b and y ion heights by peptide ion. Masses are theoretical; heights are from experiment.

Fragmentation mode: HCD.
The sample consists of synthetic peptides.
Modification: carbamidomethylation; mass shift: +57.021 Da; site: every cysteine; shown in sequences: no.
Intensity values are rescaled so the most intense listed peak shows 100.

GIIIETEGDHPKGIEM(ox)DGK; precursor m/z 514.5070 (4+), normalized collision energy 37
pico m/z 147.113, int. 29 (y1)
pico m/z 171.113, int. 72 (b2)
pico m/z 204.134, int. 100 (y2)
pico m/z 284.197, int. 36 (b3)
pico m/z 319.161, int. 30 (y3)
pico m/z 466.197, int. 19 (y4)
pico m/z 495.750, int. 18 (y9 2+)
pico m/z 564.279, int. 29 (y10 2+)
pico m/z 595.239, int. 16 (y5)
pico m/z 650.304, int. 44 (y12 2+)
pico m/z 714.825, int. 22 (y13 2+)
pico m/z 765.345, int. 91 (y7)
pico m/z 765.349, int. 91 (y14 2+)
pico m/z 829.870, int. 37 (y15 2+)
pico m/z 893.440, int. 14 (y8)
pico m/z 990.492, int. 73 (y9)

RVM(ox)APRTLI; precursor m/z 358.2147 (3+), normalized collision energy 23
pico m/z 132.102, int. 24 (y1)
pico m/z 202.110, int. 11 (b3 2+)
pico m/z 245.186, int. 1 (y2)
pico m/z 256.177, int. 6 (b2)
pico m/z 300.197, int. 2 (y5 2+)
pico m/z 364.205, int. 5 (b6 2+)
pico m/z 403.212, int. 9 (b3)
pico m/z 414.729, int. 32 (b7 2+)
pico m/z 471.271, int. 100 (b8 2+)
pico m/z 474.249, int. 2 (b4)
pico m/z 502.335, int. 2 (y4)
pico m/z 599.388, int. 14 (y5)
pico m/z 670.425, int. 2 (y6)

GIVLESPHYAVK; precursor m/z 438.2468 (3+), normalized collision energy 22
pico m/z 147.113, int. 9 (y1)
pico m/z 171.113, int. 32 (b2)
pico m/z 270.181, int. 11 (b3)
pico m/z 309.174, int. 2 (y5 2+)
pico m/z 317.218, int. 2 (y3)
pico m/z 357.700, int. 4 (y6 2+)
pico m/z 401.216, int. 13 (y7 2+)
pico m/z 465.738, int. 26 (y8 2+)
pico m/z 480.282, int. 3 (y4)
pico m/z 522.280, int. 69 (y9 2+)
pico m/z 571.814, int. 100 (y10 2+)
pico m/z 617.341, int. 5 (y5)
pico m/z 714.393, int. 10 (y6)
pico m/z 801.425, int. 13 (y7)
pico m/z 930.468, int. 19 (y8)
pico m/z 996.515, int. 3 (b9)

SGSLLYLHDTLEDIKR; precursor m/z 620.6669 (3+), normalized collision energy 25
pico m/z 145.061, int. 15 (b2)
pico m/z 175.119, int. 6 (y1)
pico m/z 208.653, int. 3 (y3 2+)
pico m/z 232.093, int. 23 (b3)
pico m/z 266.166, int. 2 (y4 2+)
pico m/z 303.214, int. 2 (y2)
pico m/z 330.687, int. 3 (y5 2+)
pico m/z 345.177, int. 14 (b4)
pico m/z 387.229, int. 2 (y6 2+)
pico m/z 416.298, int. 4 (y3)
pico m/z 437.753, int. 4 (y7 2+)
pico m/z 458.261, int. 12 (b5)
pico m/z 495.267, int. 3 (y8 2+)
pico m/z 531.325, int. 7 (y4)
pico m/z 544.275, int. 1 (b10 2+)
pico m/z 563.796, int. 28 (y9 2+)
pico m/z 620.338, int. 52 (y10 2+)
pico m/z 660.367, int. 12 (y5)
pico m/z 701.870, int. 100 (y11 2+)
pico m/z 758.412, int. 97 (y12 2+)
pico m/z 773.452, int. 5 (y6)
pico m/z 814.954, int. 27 (y13 2+)
pico m/z 858.470, int. 29 (y14 2+)
pico m/z 874.499, int. 2 (y7)
pico m/z 886.981, int. 11 (y15 2+)
pico m/z 989.526, int. 6 (y8)
pico m/z 1087.542, int. 3 (b10)
pico m/z 1126.585, int. 4 (y9)
pico m/z 1329.668, int. 1 (b12)

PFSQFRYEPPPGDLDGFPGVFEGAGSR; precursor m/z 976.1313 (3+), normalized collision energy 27
pico m/z 175.119, int. 1 (y1)
pico m/z 245.128, int. 3 (b2)
pico m/z 319.172, int. 1 (y3)
pico m/z 332.160, int. 1 (b3)
pico m/z 447.231, int. 4 (y5)
pico m/z 460.219, int. 1 (b4)
pico m/z 488.746, int. 25 (y10 2+)
pico m/z 528.251, int. 3 (b8 2+)
pico m/z 562.280, int. 2 (y11 2+)
pico m/z 576.274, int. 3 (y6)
pico m/z 576.777, int. 11 (b9 2+)
pico m/z 625.304, int. 7 (b10 2+)
pico m/z 673.830, int. 1 (b11 2+)
pico m/z 702.341, int. 1 (b12 2+)
pico m/z 723.342, int. 8 (y7)
pico m/z 759.854, int. 6 (b13 2+)
pico m/z 763.389, int. 1 (b6)
pico m/z 816.396, int. 4 (b14 2+)
pico m/z 822.410, int. 2 (y8)
pico m/z 839.397, int. 1 (y17 2+)
pico m/z 873.910, int. 4 (b15 2+)
pico m/z 879.432, int. 7 (y9)
pico m/z 887.923, int. 9 (y18 2+)
pico m/z 902.420, int. 12 (b16 2+)
pico m/z 926.452, int. 2 (b7)
pico m/z 936.450, int. 15 (y19 2+)
pico m/z 975.955, int. 16 (b17 2+)
pico m/z 976.485, int. 100 (y10)
pico m/z 1024.481, int. 1 (b18 2+)
pico m/z 1055.495, int. 24 (b8)
pico m/z 1123.553, int. 2 (y11)
pico m/z 1152.547, int. 5 (b9)
pico m/z 1160.553, int. 1 (y22 2+)
pico m/z 1180.575, int. 7 (y12)
pico m/z 1234.088, int. 1 (y23 2+)
pico m/z 1249.600, int. 1 (b10)
pico m/z 1295.601, int. 6 (y13)
pico m/z 1341.633, int. 3 (y25 2+)
pico m/z 1408.686, int. 2 (y14)
pico m/z 1518.701, int. 1 (b13)
pico m/z 1580.734, int. 1 (y16)
pico m/z 1677.787, int. 3 (y17)
pico m/z 1746.812, int. 1 (b15)
pico m/z 1803.834, int. 1 (b16)
pico m/z 1950.902, int. 2 (b17)

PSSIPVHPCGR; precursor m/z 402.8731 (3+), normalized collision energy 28
pico m/z 175.119, int. 5 (y1)
pico m/z 185.092, int. 12 (b2)
pico m/z 245.116, int. 16 (y4 2+)
pico m/z 272.124, int. 4 (b3)
pico m/z 313.645, int. 26 (y5 2+)
pico m/z 359.698, int. 6 (b7 2+)
pico m/z 385.208, int. 14 (b4)
pico m/z 392.171, int. 3 (y3)
pico m/z 411.706, int. 100 (y7 2+)
pico m/z 468.248, int. 8 (y8 2+)
pico m/z 482.261, int. 3 (b5)
pico m/z 489.224, int. 70 (y4)
pico m/z 511.764, int. 11 (y9 2+)
pico m/z 555.280, int. 43 (y10 2+)
pico m/z 581.329, int. 5 (b6)
pico m/z 626.283, int. 17 (y5)
pico m/z 725.351, int. 4 (y6)
pico m/z 822.404, int. 43 (y7)

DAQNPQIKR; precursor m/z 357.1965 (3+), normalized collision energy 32
pico m/z 175.119, int. 58 (y1)
pico m/z 187.071, int. 15 (b2)
pico m/z 303.214, int. 24 (y2)
pico m/z 321.208, int. 75 (y5 2+)
pico m/z 378.230, int. 9 (y6 2+)
pico m/z 416.298, int. 43 (y3)
pico m/z 477.778, int. 2 (y8 2+)
pico m/z 641.409, int. 100 (y5)
pico m/z 755.452, int. 23 (y6)

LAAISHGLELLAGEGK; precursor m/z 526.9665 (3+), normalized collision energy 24
pico m/z 147.113, int. 1 (y1)
pico m/z 185.128, int. 18 (b2)
pico m/z 204.134, int. 3 (y2)
pico m/z 231.121, int. 1 (y5 2+)
pico m/z 256.166, int. 3 (b3)
pico m/z 287.663, int. 2 (y6 2+)
pico m/z 297.174, int. 1 (b6 2+)
pico m/z 325.685, int. 1 (b7 2+)
pico m/z 333.177, int. 1 (y3)
pico m/z 344.205, int. 1 (y7 2+)
pico m/z 369.250, int. 1 (b4)
pico m/z 382.227, int. 1 (b8 2+)
pico m/z 390.198, int. 7 (y4)
pico m/z 408.727, int. 1 (y8 2+)
pico m/z 446.748, int. 4 (b9 2+)
pico m/z 461.235, int. 13 (y5)
pico m/z 503.290, int. 5 (b10 2+)
pico m/z 559.832, int. 2 (b11 2+)
pico m/z 562.309, int. 3 (y11 2+)
pico m/z 574.320, int. 7 (y6)
pico m/z 593.341, int. 1 (b6)
pico m/z 595.351, int. 1 (b12 2+)
pico m/z 605.825, int. 10 (y12 2+)
pico m/z 623.861, int. 1 (b13 2+)
pico m/z 650.362, int. 1 (b7)
pico m/z 662.367, int. 10 (y13 2+)
pico m/z 687.404, int. 4 (y7)
pico m/z 697.886, int. 100 (y14 2+)
pico m/z 733.404, int. 43 (y15 2+)
pico m/z 763.446, int. 1 (b8)
pico m/z 816.446, int. 2 (y8)
pico m/z 892.489, int. 6 (b9)
pico m/z 929.530, int. 1 (y9)
pico m/z 986.552, int. 2 (y10)
pico m/z 1005.573, int. 6 (b10)
pico m/z 1118.657, int. 1 (b11)
pico m/z 1123.611, int. 1 (y11)
pico m/z 1210.643, int. 1 (y12)

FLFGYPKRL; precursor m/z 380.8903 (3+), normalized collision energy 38
pico m/z 132.102, int. 8 (y1)
pico m/z 257.179, int. 9 (y4 2+)
pico m/z 261.160, int. 9 (b2)
pico m/z 288.203, int. 13 (y2)
pico m/z 416.298, int. 13 (y3)
pico m/z 513.351, int. 100 (y4)
pico m/z 676.414, int. 12 (y5)
pico m/z 733.436, int. 56 (y6)
pico m/z 880.504, int. 13 (y7)

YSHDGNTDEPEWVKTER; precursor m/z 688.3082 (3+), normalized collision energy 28
pico m/z 175.119, int. 19 (y1)
pico m/z 251.103, int. 4 (b2)
pico m/z 267.156, int. 3 (y4 2+)
pico m/z 304.162, int. 3 (y2)
pico m/z 316.690, int. 6 (y5 2+)
pico m/z 388.154, int. 17 (b7 2+)
pico m/z 388.162, int. 17 (b3)
pico m/z 405.209, int. 23 (y3)
pico m/z 409.730, int. 25 (y6 2+)
pico m/z 445.667, int. 10 (b8 2+)
pico m/z 474.251, int. 3 (y7 2+)
pico m/z 503.188, int. 15 (b4)
pico m/z 510.189, int. 5 (b9 2+)
pico m/z 522.777, int. 100 (y8 2+)
pico m/z 533.304, int. 46 (y4)
pico m/z 558.715, int. 5 (b10 2+)
pico m/z 560.210, int. 3 (b5)
pico m/z 587.299, int. 15 (y9 2+)
pico m/z 623.236, int. 4 (b11 2+)
pico m/z 632.373, int. 44 (y5)
pico m/z 644.812, int. 3 (y10 2+)
pico m/z 674.253, int. 8 (b6)
pico m/z 695.336, int. 5 (y11 2+)
pico m/z 716.276, int. 3 (b12 2+)
pico m/z 752.357, int. 5 (y12 2+)
pico m/z 775.301, int. 5 (b7)
pico m/z 780.868, int. 27 (y13 2+)
pico m/z 818.452, int. 42 (y6)
pico m/z 829.858, int. 4 (b14 2+)
pico m/z 838.382, int. 35 (y14 2+)
pico m/z 890.328, int. 29 (b8)
pico m/z 906.911, int. 12 (y15 2+)
pico m/z 944.903, int. 2 (b16 2+)
pico m/z 947.495, int. 16 (y7)
pico m/z 950.427, int. 2 (y16 2+)
pico m/z 1019.370, int. 37 (b9)
pico m/z 1044.547, int. 44 (y8)
pico m/z 1173.590, int. 5 (y9)
pico m/z 1245.465, int. 13 (b11)
pico m/z 1288.617, int. 3 (y10)
pico m/z 1431.545, int. 2 (b12)